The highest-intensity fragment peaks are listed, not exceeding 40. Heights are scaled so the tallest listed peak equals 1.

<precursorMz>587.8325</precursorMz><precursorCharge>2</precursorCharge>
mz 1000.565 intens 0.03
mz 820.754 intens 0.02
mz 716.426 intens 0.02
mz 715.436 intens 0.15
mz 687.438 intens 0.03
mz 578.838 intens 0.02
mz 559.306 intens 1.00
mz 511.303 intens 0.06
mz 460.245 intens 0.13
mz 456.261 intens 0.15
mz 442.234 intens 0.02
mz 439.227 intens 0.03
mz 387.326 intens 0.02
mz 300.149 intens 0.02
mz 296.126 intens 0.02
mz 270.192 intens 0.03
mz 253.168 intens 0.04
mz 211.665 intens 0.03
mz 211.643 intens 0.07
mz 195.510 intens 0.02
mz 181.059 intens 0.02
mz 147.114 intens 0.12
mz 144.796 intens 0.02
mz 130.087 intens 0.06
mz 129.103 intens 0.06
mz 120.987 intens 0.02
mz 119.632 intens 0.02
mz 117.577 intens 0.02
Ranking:
  IRQAFVPSEK, probability 90%
Theoretical neutral mass: 1173.6506 Da
Intensity explained: 75%
Backbone bonds with an ion: 4 of 9
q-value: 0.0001
Fragment matches:
mz 1000.565 intens 0.03 "?"
mz 820.754 intens 0.02 "?"
mz 716.426 intens 0.02 "?"
mz 715.436 intens 0.15 "b6"
mz 687.438 intens 0.03 "a6"
mz 578.838 intens 0.02 "precursor-H2O(2+)"
mz 559.306 intens 1.00 "y5"
mz 511.303 intens 0.06 "?"
mz 460.245 intens 0.13 "y4"
mz 456.261 intens 0.15 "?"
mz 442.234 intens 0.02 "y4-H2O"
mz 439.227 intens 0.03 "?"
mz 387.326 intens 0.02 "?"
mz 300.149 intens 0.02 "?"
mz 296.126 intens 0.02 "?"
mz 270.192 intens 0.03 "b2"
mz 253.168 intens 0.04 "b2-NH3"
mz 211.665 intens 0.03 "?"
mz 211.643 intens 0.07 "?"
mz 195.510 intens 0.02 "?"
mz 181.059 intens 0.02 "?"
mz 147.114 intens 0.12 "y1"
mz 144.796 intens 0.02 "?"
mz 130.087 intens 0.06 "y1-NH3"
mz 129.103 intens 0.06 "y1-H2O"
mz 120.987 intens 0.02 "?"
mz 119.632 intens 0.02 "?"
mz 117.577 intens 0.02 "?"

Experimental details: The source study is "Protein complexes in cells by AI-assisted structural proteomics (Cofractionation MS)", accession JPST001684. The analysed material came from Bacillus subtilis subsp. subtilis str. 168. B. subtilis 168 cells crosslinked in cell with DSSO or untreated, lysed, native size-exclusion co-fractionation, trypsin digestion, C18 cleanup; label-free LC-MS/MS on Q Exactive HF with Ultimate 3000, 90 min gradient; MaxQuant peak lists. The protein sample was treated with trypsin for digestion.